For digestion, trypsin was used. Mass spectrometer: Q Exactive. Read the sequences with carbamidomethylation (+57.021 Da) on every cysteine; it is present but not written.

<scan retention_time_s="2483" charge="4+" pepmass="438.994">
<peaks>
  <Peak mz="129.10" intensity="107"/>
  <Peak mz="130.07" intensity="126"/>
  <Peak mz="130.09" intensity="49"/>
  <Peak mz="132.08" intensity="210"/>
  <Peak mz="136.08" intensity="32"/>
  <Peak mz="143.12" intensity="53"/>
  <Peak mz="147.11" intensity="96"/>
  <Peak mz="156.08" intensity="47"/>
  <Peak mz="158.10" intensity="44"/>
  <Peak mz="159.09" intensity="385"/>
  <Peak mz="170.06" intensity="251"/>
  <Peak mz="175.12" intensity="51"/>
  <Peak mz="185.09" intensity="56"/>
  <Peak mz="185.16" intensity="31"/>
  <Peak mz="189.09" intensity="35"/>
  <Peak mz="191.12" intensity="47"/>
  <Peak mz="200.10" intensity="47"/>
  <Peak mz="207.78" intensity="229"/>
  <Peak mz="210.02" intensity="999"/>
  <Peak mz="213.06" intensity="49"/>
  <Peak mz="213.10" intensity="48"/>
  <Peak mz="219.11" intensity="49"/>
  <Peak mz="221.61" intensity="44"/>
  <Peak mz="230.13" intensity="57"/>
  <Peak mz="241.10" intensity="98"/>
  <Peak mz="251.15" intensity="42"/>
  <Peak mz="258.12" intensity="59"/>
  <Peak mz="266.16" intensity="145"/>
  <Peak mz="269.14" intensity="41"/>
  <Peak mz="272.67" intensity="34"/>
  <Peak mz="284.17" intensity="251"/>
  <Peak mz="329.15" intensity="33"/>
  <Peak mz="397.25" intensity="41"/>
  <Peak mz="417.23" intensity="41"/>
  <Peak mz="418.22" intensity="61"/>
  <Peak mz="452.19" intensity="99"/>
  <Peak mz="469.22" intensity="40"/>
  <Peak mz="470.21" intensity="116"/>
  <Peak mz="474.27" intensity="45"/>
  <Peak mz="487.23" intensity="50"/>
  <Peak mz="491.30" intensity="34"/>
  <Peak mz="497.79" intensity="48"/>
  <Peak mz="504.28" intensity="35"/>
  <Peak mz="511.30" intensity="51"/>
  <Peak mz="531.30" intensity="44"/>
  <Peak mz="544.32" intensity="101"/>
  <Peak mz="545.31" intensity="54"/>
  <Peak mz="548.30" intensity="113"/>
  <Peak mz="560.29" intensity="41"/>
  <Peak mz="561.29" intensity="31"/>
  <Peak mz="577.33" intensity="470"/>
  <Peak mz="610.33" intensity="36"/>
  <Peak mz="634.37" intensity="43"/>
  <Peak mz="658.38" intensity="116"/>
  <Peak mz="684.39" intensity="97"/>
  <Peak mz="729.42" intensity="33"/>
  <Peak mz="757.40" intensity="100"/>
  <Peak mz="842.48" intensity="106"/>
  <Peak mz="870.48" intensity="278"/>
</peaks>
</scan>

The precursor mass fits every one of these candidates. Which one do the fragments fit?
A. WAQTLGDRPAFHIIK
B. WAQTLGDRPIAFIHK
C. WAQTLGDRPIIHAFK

Option B: WAQTLGDRPIAFIHK. Matching the b and y ions to the spectrum gives 6 for A, 10 for B and 6 for C.

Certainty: 99%
Assignments: {"y1": 147.11, "y2": 284.17, "y3": 397.25, "y4": 544.32, "y4 2+": 272.67, "y8 2+": 491.30, "y10 2+": 577.33, "y12 2+": 684.39, "b2": 258.12, "b4": 487.23, "y1-H2O": 129.10, "y1-NH3": 130.09, "y2-H2O": 266.16, "b4-H2O": 469.22, "b4-NH3": 470.21, "b10-NH3 2+": 561.29, "a2": 230.13, "int(GDR)": 329.15, "immonium W": 159.09}